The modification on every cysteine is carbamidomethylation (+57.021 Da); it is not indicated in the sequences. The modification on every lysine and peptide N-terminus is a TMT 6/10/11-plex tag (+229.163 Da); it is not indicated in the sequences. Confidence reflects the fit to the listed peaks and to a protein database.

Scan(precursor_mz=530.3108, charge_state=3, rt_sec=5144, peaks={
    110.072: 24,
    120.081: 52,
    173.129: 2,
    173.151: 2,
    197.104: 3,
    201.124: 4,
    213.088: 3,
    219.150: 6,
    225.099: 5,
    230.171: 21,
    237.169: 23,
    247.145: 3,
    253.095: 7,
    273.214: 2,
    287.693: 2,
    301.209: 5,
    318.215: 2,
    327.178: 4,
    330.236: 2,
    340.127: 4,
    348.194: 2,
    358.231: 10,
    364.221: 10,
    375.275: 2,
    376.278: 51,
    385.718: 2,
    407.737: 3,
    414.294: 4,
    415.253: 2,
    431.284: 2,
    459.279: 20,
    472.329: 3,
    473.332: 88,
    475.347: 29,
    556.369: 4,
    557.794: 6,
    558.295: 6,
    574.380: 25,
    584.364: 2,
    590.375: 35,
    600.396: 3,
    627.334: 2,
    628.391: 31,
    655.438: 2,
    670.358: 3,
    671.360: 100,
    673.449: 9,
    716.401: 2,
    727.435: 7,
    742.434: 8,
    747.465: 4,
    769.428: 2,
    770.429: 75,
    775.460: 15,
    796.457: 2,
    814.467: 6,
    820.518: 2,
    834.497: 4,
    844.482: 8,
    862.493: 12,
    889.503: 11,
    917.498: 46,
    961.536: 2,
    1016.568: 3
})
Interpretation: ALDVFSHDVK
How sure: 99%
PTMs: only the fixed ones | Calculated mass: 1587.9026 Da | Mass error: +5.0 ppm | Share of listed intensity explained: 41% | Source protein: Acetate kinase (ackA, B8FRT2) | Location: 301-310 | Taxon: Desulfitobacterium hafniense | Observed mass: 1587.911 Da | Termini: one end was not made by the enzyme | Order taken from the database: D3-V4
Peak labels: 120.081 F immonium; 376.278 y1; 590.375 y3; 628.391 b4; 475.347 y2; 110.072 H immonium; 230.171 whole tag; 775.460 b5; 862.493 b6; 364.221 y4++; 844.482 b6-H2O; 727.435 y4; 558.295 b8++ iso1; 814.467 y5; 557.794 b8++; 301.209 b1; 414.294 b2; 340.127 int. SHD; 834.497 a6; 747.465 a5; 600.396 a4; 407.737 y5++; 273.214 a1; 961.536 y6; 796.457 y5-H2O

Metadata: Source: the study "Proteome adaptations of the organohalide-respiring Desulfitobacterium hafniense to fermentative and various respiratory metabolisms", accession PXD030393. Species sampled: Desulfitobacterium hafniense DCB-2. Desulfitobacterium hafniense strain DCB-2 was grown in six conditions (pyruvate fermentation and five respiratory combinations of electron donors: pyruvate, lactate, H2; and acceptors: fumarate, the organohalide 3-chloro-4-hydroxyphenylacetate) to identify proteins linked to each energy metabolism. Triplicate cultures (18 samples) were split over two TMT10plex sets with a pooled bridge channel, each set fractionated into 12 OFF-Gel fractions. Conditions of this sample: strain: DCB-2; material: cells; extract: OFF-Gel peptide fraction; fraction: 05. Digested with trypsin. The fragmentation method was HCD, and the measurements were made on Orbitrap Fusion Lumos.